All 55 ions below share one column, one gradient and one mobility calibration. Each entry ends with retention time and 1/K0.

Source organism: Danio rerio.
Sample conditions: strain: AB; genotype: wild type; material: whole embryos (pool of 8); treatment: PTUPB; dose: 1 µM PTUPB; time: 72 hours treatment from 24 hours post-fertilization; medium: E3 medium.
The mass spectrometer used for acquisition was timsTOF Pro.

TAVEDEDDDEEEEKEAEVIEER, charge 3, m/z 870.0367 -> 1/K0 0.909, RT 56.0 min
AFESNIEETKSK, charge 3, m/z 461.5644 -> 1/K0 0.729, RT 23.0 min
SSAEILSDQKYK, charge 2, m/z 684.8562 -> 1/K0 0.966, RT 25.6 min
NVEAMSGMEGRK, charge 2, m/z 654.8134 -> 1/K0 0.930, RT 23.3 min
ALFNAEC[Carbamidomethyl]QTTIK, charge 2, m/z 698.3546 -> 1/K0 0.955, RT 56.6 min
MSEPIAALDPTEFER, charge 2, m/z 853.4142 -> 1/K0 1.030, RT 64.0 min
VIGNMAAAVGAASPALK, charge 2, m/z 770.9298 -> 1/K0 1.102, RT 59.4 min
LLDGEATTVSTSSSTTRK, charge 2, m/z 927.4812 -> 1/K0 1.203, RT 58.4 min
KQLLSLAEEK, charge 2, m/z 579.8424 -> 1/K0 0.889, RT 30.4 min
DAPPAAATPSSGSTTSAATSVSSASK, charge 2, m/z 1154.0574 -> 1/K0 1.220, RT 34.0 min
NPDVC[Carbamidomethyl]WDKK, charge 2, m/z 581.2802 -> 1/K0 0.849, RT 24.0 min
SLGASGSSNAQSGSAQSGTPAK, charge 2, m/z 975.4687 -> 1/K0 1.094, RT 19.9 min
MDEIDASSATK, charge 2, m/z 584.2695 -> 1/K0 0.847, RT 23.4 min
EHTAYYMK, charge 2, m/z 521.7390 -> 1/K0 0.828, RT 21.2 min
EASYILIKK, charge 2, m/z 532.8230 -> 1/K0 0.841, RT 29.8 min
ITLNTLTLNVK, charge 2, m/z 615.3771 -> 1/K0 0.919, RT 64.7 min
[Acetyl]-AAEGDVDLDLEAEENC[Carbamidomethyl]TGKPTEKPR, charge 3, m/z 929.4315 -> 1/K0 1.028, RT 59.9 min
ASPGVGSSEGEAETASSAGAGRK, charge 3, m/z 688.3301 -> 1/K0 0.916, RT 21.9 min
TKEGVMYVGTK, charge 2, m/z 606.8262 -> 1/K0 0.884, RT 24.4 min
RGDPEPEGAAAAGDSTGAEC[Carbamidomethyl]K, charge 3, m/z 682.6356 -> 1/K0 0.935, RT 21.0 min
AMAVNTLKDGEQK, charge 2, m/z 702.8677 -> 1/K0 0.979, RT 23.9 min
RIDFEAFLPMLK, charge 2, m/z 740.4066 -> 1/K0 0.987, RT 68.6 min
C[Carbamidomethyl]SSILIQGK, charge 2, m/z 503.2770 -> 1/K0 0.814, RT 28.2 min
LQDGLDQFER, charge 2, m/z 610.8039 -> 1/K0 0.899, RT 53.3 min
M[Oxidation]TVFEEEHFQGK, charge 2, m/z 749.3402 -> 1/K0 0.986, RT 62.4 min
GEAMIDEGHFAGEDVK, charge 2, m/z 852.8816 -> 1/K0 1.088, RT 61.8 min
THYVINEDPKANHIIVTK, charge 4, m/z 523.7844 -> 1/K0 0.831, RT 68.4 min
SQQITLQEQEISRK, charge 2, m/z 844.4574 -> 1/K0 1.068, RT 58.1 min
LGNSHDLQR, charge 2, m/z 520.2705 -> 1/K0 0.839, RT 18.6 min
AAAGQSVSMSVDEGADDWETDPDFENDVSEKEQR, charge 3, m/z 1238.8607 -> 1/K0 1.058, RT 59.8 min
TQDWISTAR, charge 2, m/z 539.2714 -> 1/K0 0.828, RT 30.0 min
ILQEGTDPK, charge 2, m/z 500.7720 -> 1/K0 0.809, RT 21.4 min
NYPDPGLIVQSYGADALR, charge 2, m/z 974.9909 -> 1/K0 1.115, RT 64.6 min
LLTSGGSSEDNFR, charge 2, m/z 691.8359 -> 1/K0 0.942, RT 28.7 min
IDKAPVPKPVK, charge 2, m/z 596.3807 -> 1/K0 0.886, RT 22.3 min
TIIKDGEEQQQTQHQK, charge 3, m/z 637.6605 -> 1/K0 0.854, RT 19.1 min
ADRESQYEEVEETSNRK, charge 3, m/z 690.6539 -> 1/K0 0.903, RT 22.1 min
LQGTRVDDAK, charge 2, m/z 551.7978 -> 1/K0 0.850, RT 17.9 min
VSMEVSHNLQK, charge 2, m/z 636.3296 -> 1/K0 0.935, RT 24.9 min
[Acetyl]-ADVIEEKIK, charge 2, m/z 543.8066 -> 1/K0 0.856, RT 56.4 min
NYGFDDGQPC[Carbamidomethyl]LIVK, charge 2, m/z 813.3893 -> 1/K0 1.015, RT 59.0 min
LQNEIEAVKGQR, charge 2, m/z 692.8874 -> 1/K0 0.958, RT 25.0 min
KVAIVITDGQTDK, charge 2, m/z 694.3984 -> 1/K0 0.948, RT 28.7 min
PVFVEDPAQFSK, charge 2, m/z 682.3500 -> 1/K0 0.934, RT 58.3 min
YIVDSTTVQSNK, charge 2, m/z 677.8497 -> 1/K0 0.934, RT 26.5 min
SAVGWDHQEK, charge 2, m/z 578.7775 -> 1/K0 0.873, RT 21.7 min
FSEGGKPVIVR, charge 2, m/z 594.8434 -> 1/K0 0.878, RT 26.5 min
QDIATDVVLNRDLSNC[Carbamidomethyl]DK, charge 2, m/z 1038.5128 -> 1/K0 1.191, RT 62.7 min
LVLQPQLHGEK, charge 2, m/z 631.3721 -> 1/K0 0.938, RT 30.5 min
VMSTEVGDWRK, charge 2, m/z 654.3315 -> 1/K0 0.940, RT 28.8 min
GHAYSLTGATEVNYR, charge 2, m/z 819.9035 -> 1/K0 1.015, RT 63.6 min
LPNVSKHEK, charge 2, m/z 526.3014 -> 1/K0 0.825, RT 18.0 min
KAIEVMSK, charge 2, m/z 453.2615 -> 1/K0 0.774, RT 21.5 min
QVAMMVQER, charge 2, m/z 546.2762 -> 1/K0 0.845, RT 28.0 min
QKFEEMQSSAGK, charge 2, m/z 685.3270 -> 1/K0 0.927, RT 21.1 min